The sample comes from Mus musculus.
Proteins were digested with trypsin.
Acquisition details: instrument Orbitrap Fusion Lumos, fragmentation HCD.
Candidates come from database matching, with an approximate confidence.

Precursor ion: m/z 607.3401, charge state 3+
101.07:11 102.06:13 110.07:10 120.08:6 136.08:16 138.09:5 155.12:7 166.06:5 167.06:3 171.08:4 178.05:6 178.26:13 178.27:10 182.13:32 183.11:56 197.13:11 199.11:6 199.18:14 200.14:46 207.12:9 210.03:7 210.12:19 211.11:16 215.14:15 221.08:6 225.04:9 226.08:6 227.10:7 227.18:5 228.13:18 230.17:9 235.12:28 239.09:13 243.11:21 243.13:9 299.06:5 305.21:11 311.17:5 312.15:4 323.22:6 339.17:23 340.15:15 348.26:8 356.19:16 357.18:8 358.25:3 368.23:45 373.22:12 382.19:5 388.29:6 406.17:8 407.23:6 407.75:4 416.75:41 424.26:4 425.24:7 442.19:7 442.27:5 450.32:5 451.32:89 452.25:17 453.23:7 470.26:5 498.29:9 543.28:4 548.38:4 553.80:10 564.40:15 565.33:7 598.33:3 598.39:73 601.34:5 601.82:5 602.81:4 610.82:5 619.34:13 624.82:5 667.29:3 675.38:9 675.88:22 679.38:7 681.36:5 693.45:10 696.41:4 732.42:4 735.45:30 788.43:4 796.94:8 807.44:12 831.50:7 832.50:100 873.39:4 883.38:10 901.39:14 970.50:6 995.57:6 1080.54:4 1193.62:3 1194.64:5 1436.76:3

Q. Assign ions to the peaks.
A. 101.07 -> a1 | 102.06 -> imm E | 110.07 -> imm H | 120.08 -> imm F | 136.08 -> imm Y | 199.18 -> IL-CO internal | 200.14 -> a2 | 207.12 -> PH-CO internal | 210.12 -> b2-H2O | 211.11 -> b2-NH3 | 215.14 -> EI-CO internal | 227.18 -> IL internal | 228.13 -> b2 | 235.12 -> PH internal | 243.11 -> NQ internal | 243.13 -> EI internal | 305.21 -> intact tag | 339.17 -> b3-H2O | 340.15 -> b3-NH3 | 356.19 -> LNQ internal | 357.18 -> b3 | 368.23 -> y3 2+ | 382.19 -> PHF internal | 406.17 -> NQY internal | 416.75 -> y4 2+ | 442.27 -> a4 | 451.32 -> y1 | 452.25 -> b4-H2O | 453.23 -> b4-NH3 | 470.26 -> b4 | 498.29 -> y5 2+ | 553.80 -> y6-NH3 2+ | 565.33 -> b5-H2O | 598.39 -> y2 | 601.34 -> prec-H2O 3+ | 602.81 -> b10-H2O 2+ | 610.82 -> y7-NH3 2+ | 619.34 -> y7 2+ | 675.88 -> y8 2+ | 679.38 -> b6-H2O | 732.42 -> y9 2+ | 735.45 -> y3 | 788.43 -> y10-NH3 2+ | 796.94 -> y10 2+ | 807.44 -> b7-H2O | 832.50 -> y4 | 970.50 -> b8-H2O | 995.57 -> y5

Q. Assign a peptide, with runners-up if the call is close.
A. QVEILNQYPHFK[TMTpro] - secure

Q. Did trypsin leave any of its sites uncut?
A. No site was missed.

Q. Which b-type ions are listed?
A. b2, b3 and b4.